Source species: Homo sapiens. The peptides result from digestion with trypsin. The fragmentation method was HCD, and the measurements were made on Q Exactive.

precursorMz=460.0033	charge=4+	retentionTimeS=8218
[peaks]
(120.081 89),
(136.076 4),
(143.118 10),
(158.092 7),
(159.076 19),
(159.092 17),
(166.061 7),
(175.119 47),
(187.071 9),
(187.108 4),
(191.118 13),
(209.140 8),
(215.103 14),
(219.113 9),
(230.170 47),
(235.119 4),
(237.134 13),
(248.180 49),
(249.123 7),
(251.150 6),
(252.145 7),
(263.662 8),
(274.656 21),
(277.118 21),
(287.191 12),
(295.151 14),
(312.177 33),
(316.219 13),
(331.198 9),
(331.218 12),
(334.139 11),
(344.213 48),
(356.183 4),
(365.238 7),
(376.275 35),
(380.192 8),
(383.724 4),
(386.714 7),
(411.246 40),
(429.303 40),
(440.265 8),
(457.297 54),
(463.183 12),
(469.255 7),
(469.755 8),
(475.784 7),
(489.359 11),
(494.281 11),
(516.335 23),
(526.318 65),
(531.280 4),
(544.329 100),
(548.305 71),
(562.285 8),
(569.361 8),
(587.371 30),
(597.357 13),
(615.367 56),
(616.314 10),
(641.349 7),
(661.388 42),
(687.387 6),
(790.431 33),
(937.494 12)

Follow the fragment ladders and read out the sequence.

Precursor m/z = 460.0033, charge = 4+, neutral mass = 1835.984 Da.

y series, C-terminal end first, starting from the mass of water plus a proton (19.018):
y1 175.119: +156.101 = R
y2 312.177: +137.058 = H
y3 411.246: +99.069 = V
y4 548.305: +137.059 = H
y5 661.388: +113.083 = L/I
y6 790.431: +129.043 = E
y7 937.494: +147.063 = F
Remaining mass between the last y ion and MH+: 899.50 = an unresolved gap

Reading the b ions from the N-terminus, with a proton (1.007) as the start:
b1 287.191: +286.184 = G with the terminal +229.16
b2 344.213: +57.022 = G
b3 457.297: +113.084 = L/I
b4 544.329: +87.032 = S
b5 615.367: +71.038 = A

b 615.367 plus y 937.494 differs from the neutral mass plus two protons by 285.14 = tentatively E + R, or V + W, order unknown

The steps fix [+229.1629]-GGLSA<285.14>FELHVHR, where a mass stands for residues that they leave open. L stands for leucine or isoleucine, which have the same mass.

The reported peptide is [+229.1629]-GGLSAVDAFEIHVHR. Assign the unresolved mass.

285.14 = VDA (calculated 285.132)
Whole peptide: calculated 1835.985 Da, measured 1835.984.

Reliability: near certain, 99%
Assigned peaks:
| m/z | ion |
|---|---|
| 120.081 | imm(F) |
| 158.092 | y1-NH3 |
| 159.076 | int(SA) |
| 175.119 | y1 |
| 187.071 | int(DA) |
| 187.108 | int(VD-CO) |
| 191.118 | int(AF-CO) |
| 209.140 | int(HV-CO) |
| 215.103 | int(VD) |
| 219.113 | int(AF) |
| 230.170 | tag ion |
| 237.134 | int(HV) |
| 249.123 | int(FE-CO) |
| 251.150 | int(IH) |
| 274.656 | y4++ |
| 277.118 | int(FE) |
| 287.191 | b1 |
| 295.151 | y2-NH3 |
| 312.177 | y2 |
| 316.219 | a2 |
| 331.198 | y5++ |
| 334.139 | int(DAF) |
| 344.213 | b2 |
| 380.192 | int(EIH) |
| 386.714 | y6-H2O++ |
| 411.246 | y3 |
| 429.303 | a3 |
| 457.297 | b3 |
| 463.183 | int(DAFE) |
| 469.255 | y7++ |
| 469.755 | y7++ isotope |
| 516.335 | a4 |
| 526.318 | b4-H2O |
| 531.280 | y4-NH3 |
| 544.329 | b4 |
| 548.305 | y4 |
| 562.285 | y9++ |
| 587.371 | a5 |
| 597.357 | b5-H2O |
| 615.367 | b5 |
| 661.388 | y5 |
| 790.431 | y6 |
| 937.494 | y7 |